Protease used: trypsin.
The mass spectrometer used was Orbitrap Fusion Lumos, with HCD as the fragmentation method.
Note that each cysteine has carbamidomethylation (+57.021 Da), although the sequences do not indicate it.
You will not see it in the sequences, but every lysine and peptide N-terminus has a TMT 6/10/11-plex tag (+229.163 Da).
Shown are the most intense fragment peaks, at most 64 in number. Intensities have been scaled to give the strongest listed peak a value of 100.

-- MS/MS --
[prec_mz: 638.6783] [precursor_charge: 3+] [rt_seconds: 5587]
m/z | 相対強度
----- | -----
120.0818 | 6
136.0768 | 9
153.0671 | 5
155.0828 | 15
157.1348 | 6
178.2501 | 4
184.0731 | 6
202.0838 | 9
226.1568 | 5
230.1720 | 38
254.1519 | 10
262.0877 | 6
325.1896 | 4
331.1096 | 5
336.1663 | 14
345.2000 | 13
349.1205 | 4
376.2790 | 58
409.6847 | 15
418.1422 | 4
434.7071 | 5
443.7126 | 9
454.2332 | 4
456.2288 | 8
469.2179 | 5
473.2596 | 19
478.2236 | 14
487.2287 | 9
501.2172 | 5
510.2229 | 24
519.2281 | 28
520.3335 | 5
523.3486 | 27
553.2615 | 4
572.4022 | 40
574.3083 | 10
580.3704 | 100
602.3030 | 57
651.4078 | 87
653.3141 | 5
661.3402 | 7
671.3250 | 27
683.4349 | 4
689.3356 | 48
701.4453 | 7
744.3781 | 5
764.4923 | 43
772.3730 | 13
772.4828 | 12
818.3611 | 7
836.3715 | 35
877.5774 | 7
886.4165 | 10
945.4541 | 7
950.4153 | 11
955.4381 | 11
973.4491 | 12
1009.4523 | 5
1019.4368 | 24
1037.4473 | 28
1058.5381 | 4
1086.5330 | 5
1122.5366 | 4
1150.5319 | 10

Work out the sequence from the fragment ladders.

For the precursor at m/z 638.6783 in charge state 3+, the neutral mass is 1913.013 Da.

y series, C-terminal end first, starting from the mass of water plus a proton (19.018):
y1 376.2790: +357.2612 = K(+229.16)
y2 523.3486: +147.0696 = F
y3 580.3704: +57.0218 = G
y4 651.4078: +71.0374 = A
y5 764.4923: +113.0845 = L/I
y6 877.5774: +113.0851 = L/I
From the end of the y ladder to the whole peptide (MH+): 1036.44 = a stretch of undetermined residues

b ladder from the N-terminus, baseline proton = 1.007:
b1 345.2000: +344.1927 = D with the terminal +229.16
b2 473.2596: +128.0596 = Q
b3 602.3030: +129.0434 = E
b4 689.3356: +87.0326 = S
b5 836.3715: +147.0359 = M(+15.99)
b6 950.4153: +114.0438 = N
b7 1037.4473: +87.0320 = S
b8 1150.5319: +113.0846 = L/I

Peptide: DQESM[Oxidation]NSLLAGFK | calculated mass: 1912.997 Da. The masses do not tell L from I, so that choice is not read from the ladders.

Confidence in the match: secure, 99%
Peak identities: 120.0818 is imm(F) | 184.0731 is int NS-H2O | 202.0838 is int NS | 230.1720 is intact tag | 262.0877 is int M[Oxidation]N | 331.1096 is int SM[Oxidation]N-H2O | 345.2000 is b1 | 349.1205 is int SM[Oxidation]N | 376.2790 is y1 | 456.2288 is b2-NH3 | 473.2596 is b2 | 523.3486 is y2 | 574.3083 is a3 | 580.3704 is y3 | 602.3030 is b3 | 651.4078 is y4 | 661.3402 is a4 | 671.3250 is b4-H2O | 689.3356 is b4 | 764.4923 is y5 | 772.3730 is b5-CH4SO | 818.3611 is b5-H2O | 836.3715 is b5 | 877.5774 is y6 | 886.4165 is b6-CH4SO | 950.4153 is b6 | 973.4491 is b7-CH4SO | 1009.4523 is a7 | 1019.4368 is b7-H2O | 1037.4473 is b7 | 1086.5330 is b8-CH4SO | 1122.5366 is a8 | 1150.5319 is b8